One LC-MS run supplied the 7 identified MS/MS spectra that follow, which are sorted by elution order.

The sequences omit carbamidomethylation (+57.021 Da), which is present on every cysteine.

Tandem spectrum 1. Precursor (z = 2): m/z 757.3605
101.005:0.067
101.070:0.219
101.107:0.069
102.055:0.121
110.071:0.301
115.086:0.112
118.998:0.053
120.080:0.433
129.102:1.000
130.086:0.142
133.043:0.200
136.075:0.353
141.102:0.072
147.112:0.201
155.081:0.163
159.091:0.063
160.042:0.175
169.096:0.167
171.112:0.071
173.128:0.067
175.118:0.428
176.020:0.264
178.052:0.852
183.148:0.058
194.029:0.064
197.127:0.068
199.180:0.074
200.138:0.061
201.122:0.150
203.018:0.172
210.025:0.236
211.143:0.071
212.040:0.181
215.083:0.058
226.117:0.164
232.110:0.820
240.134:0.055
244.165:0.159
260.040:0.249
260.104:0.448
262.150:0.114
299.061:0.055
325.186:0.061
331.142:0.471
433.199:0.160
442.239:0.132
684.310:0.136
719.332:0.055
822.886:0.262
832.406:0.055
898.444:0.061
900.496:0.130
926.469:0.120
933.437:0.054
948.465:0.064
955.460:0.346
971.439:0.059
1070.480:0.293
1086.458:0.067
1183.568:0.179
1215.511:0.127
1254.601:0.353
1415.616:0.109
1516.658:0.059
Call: CVALDGTIYCVSR
Estimated confidence: near certain, 99%
PTMs: only the fixed ones | Observed mass: 1512.706 Da
What each peak is:
101.005:0.067 unassigned
101.070:0.219 unassigned
101.107:0.069 unassigned
102.055:0.121 unassigned
110.071:0.301 unassigned
115.086:0.112 unassigned
118.998:0.053 unassigned
120.080:0.433 unassigned
129.102:1.000 unassigned
130.086:0.142 unassigned
133.043:0.200 a_1
136.075:0.353 Imm-Y
141.102:0.072 unassigned
147.112:0.201 unassigned
155.081:0.163 unassigned
159.091:0.063 unassigned
160.042:0.175 unassigned
169.096:0.167 unassigned
171.112:0.071 unassigned
173.128:0.067 unassigned
175.118:0.428 y_1
176.020:0.264 unassigned
178.052:0.852 unassigned
183.148:0.058 unassigned
194.029:0.064 unassigned
197.127:0.068 unassigned
199.180:0.074 unassigned
200.138:0.061 unassigned
201.122:0.150 unassigned
203.018:0.172 unassigned
210.025:0.236 unassigned
211.143:0.071 unassigned
212.040:0.181 unassigned
215.083:0.058 unassigned
226.117:0.164 unassigned
232.110:0.820 a_2
240.134:0.055 unassigned
244.165:0.159 unassigned
260.040:0.249 unassigned
260.104:0.448 b_2
262.150:0.114 y_2
299.061:0.055 unassigned
325.186:0.061 unassigned
331.142:0.471 b_3
433.199:0.160 unassigned
442.239:0.132 unassigned
684.310:0.136 y_5
719.332:0.055 unassigned
822.886:0.262 unassigned
832.406:0.055 unassigned
898.444:0.061 y_7
900.496:0.130 unassigned
926.469:0.120 unassigned
933.437:0.054 unassigned
948.465:0.064 unassigned
955.460:0.346 y_8
971.439:0.059 unassigned
1070.480:0.293 y_9
1086.458:0.067 unassigned
1183.568:0.179 y_10
1215.511:0.127 unassigned
1254.601:0.353 y_11
1415.616:0.109 unassigned
1516.658:0.059 unassigned

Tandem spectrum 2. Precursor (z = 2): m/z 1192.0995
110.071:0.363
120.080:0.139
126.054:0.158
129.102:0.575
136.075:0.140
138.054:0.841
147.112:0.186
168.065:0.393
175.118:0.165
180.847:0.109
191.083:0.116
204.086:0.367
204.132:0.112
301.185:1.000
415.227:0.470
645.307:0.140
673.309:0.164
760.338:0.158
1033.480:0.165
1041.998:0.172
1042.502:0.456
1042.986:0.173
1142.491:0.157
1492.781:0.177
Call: MSIFGHSMGGHGALICALKNPGK
Estimated confidence: very likely, 90%
PTMs: only the fixed ones | Observed mass: 2382.184 Da
What each peak is:
110.071:0.363 Imm-H
120.080:0.139 Imm-F
126.054:0.158 unassigned
129.102:0.575 y_1-H2O
136.075:0.140 unassigned
138.054:0.841 unassigned
147.112:0.186 y_1
168.065:0.393 unassigned
175.118:0.165 unassigned
180.847:0.109 unassigned
191.083:0.116 a_2
204.086:0.367 unassigned
204.132:0.112 y_2
301.185:1.000 y_3
415.227:0.470 y_4
645.307:0.140 unassigned
673.309:0.164 b_6
760.338:0.158 b_7
1033.480:0.165 b_20-NH3(2+)
1041.998:0.172 b_20(2+)
1042.502:0.456 unassigned
1042.986:0.173 unassigned
1142.491:0.157 b_11
1492.781:0.177 y_15

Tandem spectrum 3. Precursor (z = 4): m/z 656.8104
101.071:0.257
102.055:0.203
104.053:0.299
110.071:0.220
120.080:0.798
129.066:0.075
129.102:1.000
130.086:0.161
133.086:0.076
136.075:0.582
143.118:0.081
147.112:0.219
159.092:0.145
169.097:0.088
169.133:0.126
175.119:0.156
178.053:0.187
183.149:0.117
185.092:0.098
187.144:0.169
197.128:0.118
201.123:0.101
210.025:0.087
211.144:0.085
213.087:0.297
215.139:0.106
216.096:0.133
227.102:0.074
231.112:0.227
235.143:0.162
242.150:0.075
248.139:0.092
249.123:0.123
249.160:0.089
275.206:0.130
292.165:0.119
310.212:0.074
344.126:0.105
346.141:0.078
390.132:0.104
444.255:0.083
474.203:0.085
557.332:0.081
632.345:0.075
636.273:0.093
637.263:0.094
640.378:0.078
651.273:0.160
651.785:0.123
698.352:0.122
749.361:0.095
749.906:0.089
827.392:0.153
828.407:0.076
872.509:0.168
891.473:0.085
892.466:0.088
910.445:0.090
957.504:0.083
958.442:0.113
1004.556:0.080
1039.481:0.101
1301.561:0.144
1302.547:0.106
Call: QFSQYIKNNVTPDMMEEMYKK
Estimated confidence: very likely, 90%
PTMs: none | Observed mass: 2623.212 Da
What each peak is:
101.071:0.257 a_1
102.055:0.203 Imm-E
104.053:0.299 Imm-M
110.071:0.220 unassigned
120.080:0.798 Imm-F
129.066:0.075 unassigned
129.102:1.000 y_1-H2O
130.086:0.161 y_1-NH3
133.086:0.076 unassigned
136.075:0.582 Imm-Y
143.118:0.081 unassigned
147.112:0.219 y_1
159.092:0.145 unassigned
169.097:0.088 unassigned
169.133:0.126 unassigned
175.119:0.156 unassigned
178.053:0.187 unassigned
183.149:0.117 unassigned
185.092:0.098 unassigned
187.144:0.169 unassigned
197.128:0.118 unassigned
201.123:0.101 unassigned
210.025:0.087 unassigned
211.144:0.085 unassigned
213.087:0.297 unassigned
215.139:0.106 unassigned
216.096:0.133 unassigned
227.102:0.074 unassigned
231.112:0.227 unassigned
235.143:0.162 unassigned
242.150:0.075 unassigned
248.139:0.092 a_2
249.123:0.123 unassigned
249.160:0.089 unassigned
275.206:0.130 y_2
292.165:0.119 unassigned
310.212:0.074 unassigned
344.126:0.105 internal-PDM
346.141:0.078 b_3-NH3
390.132:0.104 internal-MEE
444.255:0.083 unassigned
474.203:0.085 b_4-NH3
557.332:0.081 unassigned
632.345:0.075 unassigned
636.273:0.093 b_5-H2O
637.263:0.094 b_5-NH3
640.378:0.078 unassigned
651.273:0.160 y_10(2+)
651.785:0.123 unassigned
698.352:0.122 y_5
749.361:0.095 b_6-H2O
749.906:0.089 unassigned
827.392:0.153 y_6
828.407:0.076 unassigned
872.509:0.168 unassigned
891.473:0.085 unassigned
892.466:0.088 unassigned
910.445:0.090 unassigned
957.504:0.083 unassigned
958.442:0.113 y_7
1004.556:0.080 unassigned
1039.481:0.101 unassigned
1301.561:0.144 y_10
1302.547:0.106 unassigned

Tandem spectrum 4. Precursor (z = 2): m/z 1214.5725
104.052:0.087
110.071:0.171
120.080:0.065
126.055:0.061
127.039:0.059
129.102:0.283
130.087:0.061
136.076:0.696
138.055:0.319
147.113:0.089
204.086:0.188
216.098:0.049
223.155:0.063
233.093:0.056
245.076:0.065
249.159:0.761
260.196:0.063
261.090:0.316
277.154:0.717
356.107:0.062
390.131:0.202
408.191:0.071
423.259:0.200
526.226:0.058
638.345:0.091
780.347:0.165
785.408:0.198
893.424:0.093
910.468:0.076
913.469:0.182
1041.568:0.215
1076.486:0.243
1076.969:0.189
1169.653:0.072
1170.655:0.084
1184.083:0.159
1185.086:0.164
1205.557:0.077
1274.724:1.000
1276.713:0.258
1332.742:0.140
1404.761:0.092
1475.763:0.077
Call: YLMEEDEDAYKKQFSQYIK
Estimated confidence: near certain, 99%
PTMs: none | Observed mass: 2427.130 Da
What each peak is:
104.052:0.087 Imm-M
110.071:0.171 unassigned
120.080:0.065 Imm-F
126.055:0.061 unassigned
127.039:0.059 unassigned
129.102:0.283 y_1-H2O
130.087:0.061 y_1-NH3
136.076:0.696 Imm-Y
138.055:0.319 unassigned
147.113:0.089 y_1
204.086:0.188 unassigned
216.098:0.049 internal-SQ
223.155:0.063 unassigned
233.093:0.056 internal-ME-CO
245.076:0.065 internal-ED
249.159:0.761 a_2
260.196:0.063 y_2
261.090:0.316 internal-ME
277.154:0.717 b_2
356.107:0.062 unassigned
390.131:0.202 internal-MEE
408.191:0.071 b_3
423.259:0.200 y_3
526.226:0.058 internal-FSQY
638.345:0.091 y_5
780.347:0.165 unassigned
785.408:0.198 y_6
893.424:0.093 unassigned
910.468:0.076 unassigned
913.469:0.182 y_7
1041.568:0.215 y_8
1076.486:0.243 y_17(2+)
1076.969:0.189 unassigned
1169.653:0.072 y_9
1170.655:0.084 y_9 M+1
1184.083:0.159 unassigned
1185.086:0.164 unassigned
1205.557:0.077 prec-H2O(2+)
1274.724:1.000 unassigned
1276.713:0.258 unassigned
1332.742:0.140 y_10
1404.761:0.092 unassigned
1475.763:0.077 unassigned

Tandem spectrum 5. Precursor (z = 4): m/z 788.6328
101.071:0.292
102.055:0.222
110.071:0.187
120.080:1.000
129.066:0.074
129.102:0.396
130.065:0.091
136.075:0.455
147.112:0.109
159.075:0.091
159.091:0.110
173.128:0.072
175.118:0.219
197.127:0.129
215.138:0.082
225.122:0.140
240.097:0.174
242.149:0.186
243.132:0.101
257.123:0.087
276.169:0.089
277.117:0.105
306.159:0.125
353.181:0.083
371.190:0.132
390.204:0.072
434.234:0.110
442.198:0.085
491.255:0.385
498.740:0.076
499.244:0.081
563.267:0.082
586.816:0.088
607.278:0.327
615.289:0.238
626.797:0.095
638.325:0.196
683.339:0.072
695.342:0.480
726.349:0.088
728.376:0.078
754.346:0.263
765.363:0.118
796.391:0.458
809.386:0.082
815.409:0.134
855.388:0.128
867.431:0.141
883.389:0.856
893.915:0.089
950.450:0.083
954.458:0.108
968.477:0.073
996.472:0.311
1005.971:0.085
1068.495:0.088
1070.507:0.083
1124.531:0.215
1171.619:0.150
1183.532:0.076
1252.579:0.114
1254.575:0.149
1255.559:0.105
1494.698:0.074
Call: RFSSEFELQQLEQFKADNSATGFGTGTR
Estimated confidence: near certain, 99%
PTMs: none | Observed mass: 3150.502 Da
What each peak is:
101.071:0.292 Imm-Q
102.055:0.222 Imm-E
110.071:0.187 unassigned
120.080:1.000 Imm-F
129.066:0.074 unassigned
129.102:0.396 unassigned
130.065:0.091 unassigned
136.075:0.455 unassigned
147.112:0.109 unassigned
159.075:0.091 internal-SA
159.091:0.110 unassigned
173.128:0.072 unassigned
175.118:0.219 y_1
197.127:0.129 unassigned
215.138:0.082 internal-EL-CO
225.122:0.140 internal-EL-H2O
240.097:0.174 unassigned
242.149:0.186 internal-LQ
243.132:0.101 internal-EL
257.123:0.087 internal-QQ
276.169:0.089 y_2
277.117:0.105 internal-EF
306.159:0.125 unassigned
353.181:0.083 internal-ELQ-H2O
371.190:0.132 internal-ELQ
390.204:0.072 unassigned
434.234:0.110 y_4
442.198:0.085 b_7(2+)
491.255:0.385 y_5
498.740:0.076 b_8(2+)
499.244:0.081 internal-ELQQ
563.267:0.082 unassigned
586.816:0.088 unassigned
607.278:0.327 b_5
615.289:0.238 unassigned
626.797:0.095 b_10(2+)
638.325:0.196 y_6
683.339:0.072 b_11(2+)
695.342:0.480 y_7
726.349:0.088 a_6
728.376:0.078 unassigned
754.346:0.263 b_6
765.363:0.118 y_15(2+)
796.391:0.458 y_8
809.386:0.082 unassigned
815.409:0.134 unassigned
855.388:0.128 a_7
867.431:0.141 y_9
883.389:0.856 b_7
893.915:0.089 y_17(2+)
950.450:0.083 y_18(2+)
954.458:0.108 y_10
968.477:0.073 a_8
996.472:0.311 b_8
1005.971:0.085 y_19-NH3(2+)
1068.495:0.088 y_11
1070.507:0.083 unassigned
1124.531:0.215 b_9
1171.619:0.150 unassigned
1183.532:0.076 y_12
1252.579:0.114 b_10
1254.575:0.149 y_13
1255.559:0.105 unassigned
1494.698:0.074 b_12

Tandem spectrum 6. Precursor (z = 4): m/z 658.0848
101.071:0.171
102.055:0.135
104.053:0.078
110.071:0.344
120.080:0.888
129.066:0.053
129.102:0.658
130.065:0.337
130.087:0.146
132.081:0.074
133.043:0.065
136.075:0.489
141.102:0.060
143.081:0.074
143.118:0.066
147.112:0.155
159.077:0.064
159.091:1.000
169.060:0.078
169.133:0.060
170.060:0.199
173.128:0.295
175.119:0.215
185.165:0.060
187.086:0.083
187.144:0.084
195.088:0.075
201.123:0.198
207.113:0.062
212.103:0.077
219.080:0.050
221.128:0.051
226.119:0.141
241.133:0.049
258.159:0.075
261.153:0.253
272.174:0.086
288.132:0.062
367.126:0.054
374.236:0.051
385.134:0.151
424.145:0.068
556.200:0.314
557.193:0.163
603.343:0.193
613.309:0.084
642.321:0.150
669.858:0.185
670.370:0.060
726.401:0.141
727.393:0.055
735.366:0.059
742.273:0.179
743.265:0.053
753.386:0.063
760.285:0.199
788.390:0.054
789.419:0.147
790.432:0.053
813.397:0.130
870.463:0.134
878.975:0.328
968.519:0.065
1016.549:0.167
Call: QGDTGDWIGTFLGHKGAVWGATLNK
Estimated confidence: very likely, 90%
PTMs: none | Observed mass: 2628.310 Da
What each peak is:
101.071:0.171 a_1
102.055:0.135 unassigned
104.053:0.078 unassigned
110.071:0.344 Imm-H
120.080:0.888 Imm-F
129.066:0.053 internal-GA
129.102:0.658 y_1-H2O
130.065:0.337 unassigned
130.087:0.146 y_1-NH3
132.081:0.074 unassigned
133.043:0.065 unassigned
136.075:0.489 unassigned
141.102:0.060 unassigned
143.081:0.074 unassigned
143.118:0.066 unassigned
147.112:0.155 y_1
159.077:0.064 internal-TG
159.091:1.000 Imm-W
169.060:0.078 b_2-NH3
169.133:0.060 unassigned
170.060:0.199 unassigned
173.128:0.295 unassigned
175.119:0.215 unassigned
185.165:0.060 unassigned
187.086:0.083 unassigned
187.144:0.084 unassigned
195.088:0.075 internal-GH
201.123:0.198 unassigned
207.113:0.062 unassigned
212.103:0.077 unassigned
219.080:0.050 unassigned
221.128:0.051 unassigned
226.119:0.141 unassigned
241.133:0.049 unassigned
258.159:0.075 unassigned
261.153:0.253 y_2
272.174:0.086 unassigned
288.132:0.062 unassigned
367.126:0.054 unassigned
374.236:0.051 y_3
385.134:0.151 b_4-NH3
424.145:0.068 unassigned
556.200:0.314 b_6-H2O
557.193:0.163 unassigned
603.343:0.193 y_6
613.309:0.084 unassigned
642.321:0.150 unassigned
669.858:0.185 y_13(2+)
670.370:0.060 unassigned
726.401:0.141 y_14(2+)
727.393:0.055 unassigned
735.366:0.059 unassigned
742.273:0.179 b_7-H2O
743.265:0.053 b_7-NH3
753.386:0.063 unassigned
760.285:0.199 b_7
788.390:0.054 unassigned
789.419:0.147 y_7
790.432:0.053 unassigned
813.397:0.130 unassigned
870.463:0.134 y_17-NH3(2+)
878.975:0.328 y_17(2+)
968.519:0.065 unassigned
1016.549:0.167 y_10

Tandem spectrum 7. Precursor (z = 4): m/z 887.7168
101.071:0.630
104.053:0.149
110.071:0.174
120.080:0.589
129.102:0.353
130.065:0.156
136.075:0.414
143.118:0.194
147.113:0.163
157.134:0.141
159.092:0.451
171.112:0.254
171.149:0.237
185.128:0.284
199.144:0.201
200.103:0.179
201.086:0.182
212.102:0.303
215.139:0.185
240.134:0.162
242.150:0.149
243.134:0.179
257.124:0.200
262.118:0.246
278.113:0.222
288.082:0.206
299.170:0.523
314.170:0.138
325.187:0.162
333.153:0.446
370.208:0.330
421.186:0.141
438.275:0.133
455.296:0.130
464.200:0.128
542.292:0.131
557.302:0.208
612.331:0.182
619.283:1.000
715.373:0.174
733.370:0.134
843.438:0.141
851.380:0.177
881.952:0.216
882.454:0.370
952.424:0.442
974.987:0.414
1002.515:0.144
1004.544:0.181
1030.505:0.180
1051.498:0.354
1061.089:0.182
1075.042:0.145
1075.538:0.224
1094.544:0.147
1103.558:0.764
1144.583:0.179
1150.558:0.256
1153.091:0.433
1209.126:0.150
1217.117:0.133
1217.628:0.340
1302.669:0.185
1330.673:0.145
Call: LGQALELGYGLQVGTVWINAHGLRDPAVPTGGCK
Estimated confidence: very likely, 90%
PTMs: only the fixed ones | Observed mass: 3546.838 Da
What each peak is:
101.071:0.630 Imm-Q
104.053:0.149 unassigned
110.071:0.174 Imm-H
120.080:0.589 unassigned
129.102:0.353 y_1-H2O
130.065:0.156 unassigned
136.075:0.414 Imm-Y
143.118:0.194 a_2
147.113:0.163 y_1
157.134:0.141 unassigned
159.092:0.451 Imm-W
171.112:0.254 b_2
171.149:0.237 unassigned
185.128:0.284 unassigned
199.144:0.201 unassigned
200.103:0.179 unassigned
201.086:0.182 unassigned
212.102:0.303 unassigned
215.139:0.185 unassigned
240.134:0.162 unassigned
242.150:0.149 unassigned
243.134:0.179 unassigned
257.124:0.200 internal-GQA
262.118:0.246 unassigned
278.113:0.222 internal-GYG
288.082:0.206 unassigned
299.170:0.523 b_3
314.170:0.138 internal-ALE
325.187:0.162 unassigned
333.153:0.446 unassigned
370.208:0.330 b_4
421.186:0.141 y_4
438.275:0.133 unassigned
455.296:0.130 unassigned
464.200:0.128 unassigned
542.292:0.131 unassigned
557.302:0.208 unassigned
612.331:0.182 b_6
619.283:1.000 y_6
715.373:0.174 unassigned
733.370:0.134 unassigned
843.438:0.141 unassigned
851.380:0.177 unassigned
881.952:0.216 y_17(2+)
882.454:0.370 y_17(2+) M+1
952.424:0.442 unassigned
974.987:0.414 y_18(2+)
1002.515:0.144 b_10
1004.544:0.181 unassigned
1030.505:0.180 unassigned
1051.498:0.354 unassigned
1061.089:0.182 unassigned
1075.042:0.145 y_20(2+)
1075.538:0.224 y_20(2+) M+1
1094.544:0.147 y_21-H2O(2+)
1103.558:0.764 y_21(2+)
1144.583:0.179 y_22-NH3(2+)
1150.558:0.256 unassigned
1153.091:0.433 y_22(2+)
1209.126:0.150 unassigned
1217.117:0.133 y_23(2+)
1217.628:0.340 y_23(2+) M+1
1302.669:0.185 unassigned
1330.673:0.145 unassigned

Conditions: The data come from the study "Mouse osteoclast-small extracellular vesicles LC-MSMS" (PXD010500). organism=Mus musculus. Proteomic profiling of small extracellular vesicles secreted by maturing osteoclasts differentiated from the mouse RAW264.7 cell line with RANKL and M-CSF. A single run of the vesicle fraction was analyzed to catalogue vesicle proteins. The sample: strain: RAW264.7; material: small extracellular vesicles from maturing osteoclasts; treatment: RANKL 100 ng/mL and M-CSF 10 ng/mL; medium: alpha-MEM with 10% FBS; extract: 100,000 g pellet, tryptic digest. Enzymatic digestion was performed using trypsin. Mass spectrometer used: Q Exactive.